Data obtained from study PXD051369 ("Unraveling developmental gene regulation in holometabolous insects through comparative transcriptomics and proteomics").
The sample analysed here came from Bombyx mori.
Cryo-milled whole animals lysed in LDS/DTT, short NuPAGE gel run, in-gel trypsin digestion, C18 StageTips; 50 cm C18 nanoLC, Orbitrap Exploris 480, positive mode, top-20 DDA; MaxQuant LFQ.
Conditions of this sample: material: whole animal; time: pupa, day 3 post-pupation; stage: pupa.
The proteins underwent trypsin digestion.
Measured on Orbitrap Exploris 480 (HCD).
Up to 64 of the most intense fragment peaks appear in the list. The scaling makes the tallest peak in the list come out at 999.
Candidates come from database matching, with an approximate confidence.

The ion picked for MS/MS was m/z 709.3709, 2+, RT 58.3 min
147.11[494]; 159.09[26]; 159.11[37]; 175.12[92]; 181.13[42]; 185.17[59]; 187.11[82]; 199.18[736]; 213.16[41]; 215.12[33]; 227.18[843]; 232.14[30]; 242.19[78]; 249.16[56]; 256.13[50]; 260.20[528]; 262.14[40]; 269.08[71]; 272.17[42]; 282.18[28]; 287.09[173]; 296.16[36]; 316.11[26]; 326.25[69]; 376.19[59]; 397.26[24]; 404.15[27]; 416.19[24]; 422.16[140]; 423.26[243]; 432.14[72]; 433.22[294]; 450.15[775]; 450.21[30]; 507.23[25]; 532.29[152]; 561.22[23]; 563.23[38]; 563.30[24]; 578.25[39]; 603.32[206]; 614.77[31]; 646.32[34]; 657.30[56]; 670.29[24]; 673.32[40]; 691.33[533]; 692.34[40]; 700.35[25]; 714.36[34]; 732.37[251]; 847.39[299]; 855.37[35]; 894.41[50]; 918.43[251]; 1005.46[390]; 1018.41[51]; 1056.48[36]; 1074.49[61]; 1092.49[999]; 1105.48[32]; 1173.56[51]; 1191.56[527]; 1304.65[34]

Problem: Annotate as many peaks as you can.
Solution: 175.12: y1, 232.14: y2, 376.19: y4, 433.22: y5, 532.29: y6, 603.32: y7, 732.37: y8, 847.39: y9, 918.43: y10, 1005.46: y11, 1092.49: y12, 1191.56: y13, 1304.65: y14, 227.18: b2, 326.25: b3, 416.19: y5-NH3, 714.36: y8-H2O, 1074.49: y12-H2O, 1173.56: y13-H2O, 199.18: a2, 159.11: int(VS-CO), 185.17: int(LV-CO), 187.11: int(VS), 213.16: int(LV), 316.11: int(ADE)

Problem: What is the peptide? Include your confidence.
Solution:
  LLVSSADEAVGGSGR (high)

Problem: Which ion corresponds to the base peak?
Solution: That's y12 at m/z 1092.49, in other words the last 12 residues (SSADEAVGGSGR), charge 1+.

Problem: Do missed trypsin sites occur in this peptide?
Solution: There are none.

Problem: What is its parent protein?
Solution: Huntingtin-interacting protein 1 (A0A8R2C991), residues 1375 to 1389 (other genes whose proteins hold it: 6).